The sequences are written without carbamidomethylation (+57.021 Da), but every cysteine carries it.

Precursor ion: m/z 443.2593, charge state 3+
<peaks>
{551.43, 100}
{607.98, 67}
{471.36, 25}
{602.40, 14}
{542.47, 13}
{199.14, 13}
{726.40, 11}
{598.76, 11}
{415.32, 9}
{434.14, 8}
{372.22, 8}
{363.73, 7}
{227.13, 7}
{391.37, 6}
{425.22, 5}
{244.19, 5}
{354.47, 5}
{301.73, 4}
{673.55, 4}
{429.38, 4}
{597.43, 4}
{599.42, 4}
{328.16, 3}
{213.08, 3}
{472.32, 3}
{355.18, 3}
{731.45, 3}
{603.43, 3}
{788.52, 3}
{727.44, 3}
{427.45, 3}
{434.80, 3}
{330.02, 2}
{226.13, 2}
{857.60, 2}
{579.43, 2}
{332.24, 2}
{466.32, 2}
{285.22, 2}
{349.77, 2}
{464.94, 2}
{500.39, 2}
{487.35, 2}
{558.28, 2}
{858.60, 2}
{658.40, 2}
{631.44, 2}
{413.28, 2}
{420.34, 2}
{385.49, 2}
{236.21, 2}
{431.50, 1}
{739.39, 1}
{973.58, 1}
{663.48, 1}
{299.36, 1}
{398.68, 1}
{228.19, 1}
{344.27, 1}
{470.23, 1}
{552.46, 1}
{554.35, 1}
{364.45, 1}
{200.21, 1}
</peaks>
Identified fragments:
199.14 → a2
226.13 → y2-18
244.19 → y2
301.73 → y5^2
363.73 → b6^2
372.22 → y3
429.38 → b7^2
471.36 → y4
472.32 → y4 M+1
542.47 → y9-18^2
551.43 → y9^2
579.43 → b5-18
597.43 → b5
598.76 → y10-18^2
602.40 → y5
603.43 → y5 M+1
607.98 → y10^2
726.40 → b6
727.44 → b6 M+1
731.45 → y6
857.60 → b7
Proposed peptides:
#1 LLKLEEMVQPK: 0.70
#2 LIKLEEMVQPK: 0.30

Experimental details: Species: Staphylococcus aureus subsp. aureus str. Newman. Experimental condition: strain: Newman; material: cells; medium: chemically defined medium without methionine; treatment: methionine addition after methionine deprivation; dose: 10 mM methionine; time: 240 min after methionine addition; method: Orbitrap Elite, label-free. The proteins had been digested by trypsin. Fragmentation was carried out by CID. Fragments were measured at unit resolution, so match them within 0.5 m/z.